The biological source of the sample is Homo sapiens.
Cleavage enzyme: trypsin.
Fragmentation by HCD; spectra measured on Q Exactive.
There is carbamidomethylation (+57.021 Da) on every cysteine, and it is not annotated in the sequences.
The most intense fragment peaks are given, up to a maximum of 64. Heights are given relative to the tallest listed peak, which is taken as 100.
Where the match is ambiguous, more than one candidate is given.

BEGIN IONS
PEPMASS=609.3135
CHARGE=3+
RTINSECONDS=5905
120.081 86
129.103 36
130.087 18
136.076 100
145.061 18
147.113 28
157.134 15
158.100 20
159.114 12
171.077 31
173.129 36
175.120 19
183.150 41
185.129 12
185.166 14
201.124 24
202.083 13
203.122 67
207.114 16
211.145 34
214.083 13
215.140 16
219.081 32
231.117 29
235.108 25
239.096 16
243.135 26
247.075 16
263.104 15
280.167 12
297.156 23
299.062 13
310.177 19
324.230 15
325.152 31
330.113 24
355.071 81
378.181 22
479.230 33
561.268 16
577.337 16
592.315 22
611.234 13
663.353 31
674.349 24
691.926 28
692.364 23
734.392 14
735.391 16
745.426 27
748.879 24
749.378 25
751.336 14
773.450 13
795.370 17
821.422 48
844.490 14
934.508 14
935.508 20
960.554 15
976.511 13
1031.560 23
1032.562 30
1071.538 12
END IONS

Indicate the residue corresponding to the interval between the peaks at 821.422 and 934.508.
Difference 113.086, in line with leucine or isoleucine (L/I) (residue mass 113.084).

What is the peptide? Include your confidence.
MVSISNYPLSAALTCAK
Chance of being right: 0.99

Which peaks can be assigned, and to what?
129.103 y1-H2O; 130.087 y1-NH3; 136.076 Y immonium; 147.113 y1; 201.124 y2-NH3; 203.122 a2; 231.117 b2; 378.181 y3; 479.230 y4; 592.315 y5; 663.353 y6; 734.392 y7; 795.370 b7; 821.422 y8; 934.508 y9; 1031.560 y10

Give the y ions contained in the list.
y1, y3, y4, y5, y6, y7, y8, y9 and y10.